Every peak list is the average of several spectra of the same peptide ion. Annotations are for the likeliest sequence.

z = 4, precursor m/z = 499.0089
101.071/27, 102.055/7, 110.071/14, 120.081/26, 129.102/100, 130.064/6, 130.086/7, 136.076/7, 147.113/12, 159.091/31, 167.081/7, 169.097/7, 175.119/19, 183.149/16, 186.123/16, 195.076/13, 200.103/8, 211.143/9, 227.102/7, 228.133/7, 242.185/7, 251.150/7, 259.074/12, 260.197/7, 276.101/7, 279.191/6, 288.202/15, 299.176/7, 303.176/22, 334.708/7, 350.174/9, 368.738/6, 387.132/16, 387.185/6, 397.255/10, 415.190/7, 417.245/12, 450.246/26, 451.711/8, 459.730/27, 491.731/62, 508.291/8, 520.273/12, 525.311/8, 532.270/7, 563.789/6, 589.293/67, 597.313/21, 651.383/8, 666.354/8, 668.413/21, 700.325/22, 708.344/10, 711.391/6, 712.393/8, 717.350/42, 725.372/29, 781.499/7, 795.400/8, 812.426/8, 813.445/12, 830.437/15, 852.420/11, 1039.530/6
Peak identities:
| m/z | ion |
|---|---|
| 129.102 | y1-H2O |
| 159.091 | imm W |
| 101.071 | imm Q |
| 186.123 | b2 |
| 110.071 | imm H |
| 147.113 | y1 |
| 397.255 | y3 |
| 508.291 | y4-NH3 |
| 525.311 | y4 |
| 260.197 | y2 |
| 130.086 | y1-NH3 |
| 242.185 | y2-H2O |
| 415.190 | b4 |
| 102.055 | imm E |
| 169.097 | b2-NH3 |
| 711.391 | y5 |
Leading candidate: GKNDN[Deamidated]KPLSPETWQHLK
Certainty: 85%
Alternative assignments: GKN[Deamidated]DNKPLSPETWQHLK (confidence 10%)
Theoretical neutral mass: 1992.0065 Da | Explained intensity: 28% | Bonds covered: 7 of 16 | From protein: Phosphoenolpyruvate carboxykinase (ATP) (pckA, P22259) | Residues: 90-106 | Stretches of unproven order: G1-K2, N3-D4, N5-T12

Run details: Organism(s): Escherichia coli. Fragmentation | HCD.